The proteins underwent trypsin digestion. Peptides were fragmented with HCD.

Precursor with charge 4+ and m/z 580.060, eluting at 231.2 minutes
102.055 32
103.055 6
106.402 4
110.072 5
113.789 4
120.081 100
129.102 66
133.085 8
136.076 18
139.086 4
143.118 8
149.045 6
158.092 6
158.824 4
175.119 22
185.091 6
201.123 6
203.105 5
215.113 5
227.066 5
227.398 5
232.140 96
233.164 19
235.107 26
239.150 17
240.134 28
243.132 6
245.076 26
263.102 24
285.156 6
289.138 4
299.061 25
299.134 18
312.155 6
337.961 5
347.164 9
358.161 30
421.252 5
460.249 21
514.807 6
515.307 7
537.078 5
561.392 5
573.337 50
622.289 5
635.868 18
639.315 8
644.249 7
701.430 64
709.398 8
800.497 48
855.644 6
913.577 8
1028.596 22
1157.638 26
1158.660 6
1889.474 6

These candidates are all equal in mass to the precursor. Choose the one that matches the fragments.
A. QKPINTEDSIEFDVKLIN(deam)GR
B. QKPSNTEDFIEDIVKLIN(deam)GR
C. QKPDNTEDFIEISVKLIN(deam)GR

Select B (QKPSNTEDFIEDIVKLIN(deam)GR).

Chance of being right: 0.90
Fragment ions: {"b2-H2O²⁺": 120.081, "y2": 232.140, "y6": 701.430, "y5": 573.337, "y7": 800.497, "Imm-E": 102.055, "internal IED": 358.161, "b2-NH3": 240.134, "internal DF-CO": 235.107, "y10": 1157.638, "internal ED": 245.076, "internal DF": 263.102, "y1": 175.119, "y9": 1028.596, "y4": 460.249, "internal PSN": 299.134, "y11²⁺": 635.868, "b2-H2O": 239.150, "y3": 347.164, "b6-NH3": 639.315, "y8": 913.577, "y12²⁺": 709.398, "internal PSNTED": 644.249, "y9²⁺ isotope": 515.307, "y1-NH3": 158.092, "y9²⁺": 514.807, "internal IE": 243.132, "internal PS": 185.091, "internal ED-H2O": 227.066, "y2-NH3": 215.113}